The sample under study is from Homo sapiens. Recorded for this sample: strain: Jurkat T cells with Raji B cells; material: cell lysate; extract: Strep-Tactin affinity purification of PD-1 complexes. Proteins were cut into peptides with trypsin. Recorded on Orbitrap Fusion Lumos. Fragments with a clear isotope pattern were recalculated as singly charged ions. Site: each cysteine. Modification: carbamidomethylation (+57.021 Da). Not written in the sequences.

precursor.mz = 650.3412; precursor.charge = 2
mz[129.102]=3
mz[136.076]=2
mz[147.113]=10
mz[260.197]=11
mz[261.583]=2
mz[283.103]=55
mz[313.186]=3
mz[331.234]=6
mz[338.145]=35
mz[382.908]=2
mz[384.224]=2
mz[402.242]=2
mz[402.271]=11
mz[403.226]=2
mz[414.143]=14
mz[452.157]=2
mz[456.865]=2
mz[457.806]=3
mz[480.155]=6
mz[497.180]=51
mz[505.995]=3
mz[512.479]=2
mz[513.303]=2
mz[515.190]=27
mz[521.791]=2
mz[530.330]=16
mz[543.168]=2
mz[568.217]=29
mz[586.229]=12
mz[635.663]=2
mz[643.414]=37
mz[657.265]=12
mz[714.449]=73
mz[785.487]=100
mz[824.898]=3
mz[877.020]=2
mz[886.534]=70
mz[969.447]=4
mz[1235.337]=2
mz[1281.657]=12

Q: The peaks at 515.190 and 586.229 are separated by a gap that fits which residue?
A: The residue mass of alanine (A) is 71.037, which matches the gap of 71.039.

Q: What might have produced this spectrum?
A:
1. (-17.03)-QGNMTAALQAALK	near certain, 99%

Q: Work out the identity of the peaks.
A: 129.102 [y1-H2O]; 147.113 [y1]; 260.197 [y2]; 283.103 [b3]; 313.186 [ALQ internal]; 331.234 [y3]; 384.224 [AALQ internal]; 402.271 [y4]; 414.143 [b4]; 497.180 [b5-H2O]; 513.303 [y5-NH3]; 515.190 [b5]; 530.330 [y5]; 568.217 [b6-H2O]; 586.229 [b6]; 643.414 [y6]; 657.265 [b7]; 714.449 [y7]; 785.487 [y8]; 886.534 [y9]; 969.447 [b10]

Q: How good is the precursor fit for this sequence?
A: With a calculated m/z of 650.3399, the error comes to +2.0 ppm.

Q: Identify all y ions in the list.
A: y1, y2, y3, y4, y5, y6, y7, y8 and y9.

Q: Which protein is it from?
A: Actin-related protein 2/3 complex subunit 5 (ARPC5, O15511), residues 48 to 60.

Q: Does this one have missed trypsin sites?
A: No missed sites.